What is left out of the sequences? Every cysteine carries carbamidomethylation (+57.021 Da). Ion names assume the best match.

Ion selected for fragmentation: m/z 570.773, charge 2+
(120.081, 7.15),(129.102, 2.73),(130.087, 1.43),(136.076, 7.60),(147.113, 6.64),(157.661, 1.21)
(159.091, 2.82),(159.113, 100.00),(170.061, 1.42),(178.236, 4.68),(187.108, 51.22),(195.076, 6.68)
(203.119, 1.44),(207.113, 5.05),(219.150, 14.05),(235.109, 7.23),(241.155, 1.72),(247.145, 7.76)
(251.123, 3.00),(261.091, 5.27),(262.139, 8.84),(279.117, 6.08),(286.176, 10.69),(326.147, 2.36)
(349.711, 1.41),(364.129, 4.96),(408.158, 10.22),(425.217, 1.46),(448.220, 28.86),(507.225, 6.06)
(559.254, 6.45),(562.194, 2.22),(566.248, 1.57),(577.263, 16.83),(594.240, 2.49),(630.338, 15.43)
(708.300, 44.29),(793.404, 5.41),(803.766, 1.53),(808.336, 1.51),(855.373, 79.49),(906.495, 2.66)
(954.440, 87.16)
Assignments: 147.113 = y1 +K, 262.139 = y2 +D, 448.220 = y3 +W, 577.263 = y4 +E, 708.300 = y5 +M, 855.373 = y6 +F, 954.440 = y7 +V, 187.108 = b2 +SV, 286.176 = b3 +V, 129.102 = y1-H2O, 130.087 = y1-NH3, 559.254 = y4-H2O, 159.113 = a2, 219.150 = VF-CO internal, 247.145 = VF internal, 251.123 = FM-CO internal, 261.091 = ME internal, 279.117 = FM internal, 408.158 = FME internal, 507.225 = VFME internal, 562.194 = MEWD internal, 594.240 = FMEW internal, 120.081 = imm. F, 159.091 = imm. W
Leading candidate: SVVFMEWDK
Probability correct: 99%
Mods: none | Theoretical neutral mass: 1139.5321 Da | Intensity explained: 87% | Backbone bonds with an ion: 7 of 8

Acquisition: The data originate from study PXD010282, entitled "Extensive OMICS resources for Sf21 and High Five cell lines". The study covers Spodoptera frugiperda and Trichoplusia ni. Recorded for this sample: strain: High Five; material: cells; extract: tryptic peptides, high pH reversed-phase prefractionated; method: MaxQuant Andromeda peak list, HCD FTMS. Digested with trypsin. Note that fragments of known charge are reported as if singly charged.